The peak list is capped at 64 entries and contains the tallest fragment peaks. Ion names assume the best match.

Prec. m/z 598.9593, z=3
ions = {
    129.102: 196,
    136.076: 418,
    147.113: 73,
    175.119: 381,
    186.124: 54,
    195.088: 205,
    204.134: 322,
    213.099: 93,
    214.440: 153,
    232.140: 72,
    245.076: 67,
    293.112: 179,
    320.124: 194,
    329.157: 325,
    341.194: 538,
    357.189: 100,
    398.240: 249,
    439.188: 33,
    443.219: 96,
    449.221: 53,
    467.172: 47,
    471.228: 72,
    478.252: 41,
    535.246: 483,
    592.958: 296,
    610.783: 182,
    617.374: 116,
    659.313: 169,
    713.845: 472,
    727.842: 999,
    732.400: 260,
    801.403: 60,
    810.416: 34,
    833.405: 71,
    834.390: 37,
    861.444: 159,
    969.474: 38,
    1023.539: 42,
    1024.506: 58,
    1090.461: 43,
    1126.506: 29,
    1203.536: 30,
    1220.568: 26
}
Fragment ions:
147.113,y1
204.134,y2
341.194,y3
478.252,y4
329.157,b3
1220.568,b10
610.783,b10++
659.313,b11++
727.842,b12++
129.102,y1-H2O
186.124,y2-H2O
1090.461,b9-NH3
1203.536,b10-NH3
592.958,precursor-H2O+++
195.088,int(HG)
136.076,Imm-Y
Proposed peptide: GRDYRDNTELPHHGK (prob. 0.90)
Mods: none
Molecular formula: C75H115N27O25
Calculated mass: 1793.8557 Da
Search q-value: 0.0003
Source protein: Phosphatidylinositol 3,4,5-trisphosphate 5-phosphatase 1 (Inpp5d, Q9ES52)
Residues: 1163-1177
Organism: Mus musculus
Neutral mass: 1793.856 Da

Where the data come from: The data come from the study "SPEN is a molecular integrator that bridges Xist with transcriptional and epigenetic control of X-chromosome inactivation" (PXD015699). Sampled organism(s): Mus musculus. Sample details: material: nuclear extract; extract: GFP-trap immunoprecipitate. The enzyme used for digestion was trypsin. Note that the data were acquired on Q Exactive HF-X with HCD fragmentation.